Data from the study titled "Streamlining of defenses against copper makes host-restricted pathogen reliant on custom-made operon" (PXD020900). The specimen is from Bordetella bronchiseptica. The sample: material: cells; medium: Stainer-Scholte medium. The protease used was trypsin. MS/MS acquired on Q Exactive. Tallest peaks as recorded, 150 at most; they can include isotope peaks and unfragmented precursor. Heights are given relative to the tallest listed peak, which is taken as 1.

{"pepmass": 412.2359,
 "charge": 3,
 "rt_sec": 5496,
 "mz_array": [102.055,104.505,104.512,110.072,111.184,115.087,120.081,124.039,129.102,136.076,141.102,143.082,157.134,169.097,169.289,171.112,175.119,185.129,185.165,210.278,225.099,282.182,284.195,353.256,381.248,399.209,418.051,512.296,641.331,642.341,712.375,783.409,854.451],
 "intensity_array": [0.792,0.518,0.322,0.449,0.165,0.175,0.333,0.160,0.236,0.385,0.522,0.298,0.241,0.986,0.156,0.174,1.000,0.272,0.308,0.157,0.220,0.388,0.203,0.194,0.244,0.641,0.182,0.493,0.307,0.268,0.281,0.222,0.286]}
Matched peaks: 102.055 Imm-E, 110.072 Imm-H, 115.087 internal AA-28, 141.102 a2, 143.082 internal AA, 157.134 internal AI-28, 169.097 b2, 171.112 internal VA, 175.119 y1, 185.129 internal AI, 225.099 internal SH, 282.182 b3, 284.195 internal AIV, 353.256 a4, 381.248 b4, 399.209 y3, 512.296 y4, 641.331 y5, 712.375 y6, 783.409 y7, 854.451 y8
Match: PAIVAAAELSHR, 99%
Modified residues: none
Precursor error: +2.3 ppm
Explained intensity: 72%
Source protein: Chaperone protein ClpB (clpB, Q7WHB6)
Residues: 367-378
Organism: Bordetella bronchiseptica
Neutral mass: 1233.686 Da
Peptide ends: one end was not made by the enzyme
Residues whose order the peaks leave open: P1-A2, S10-H11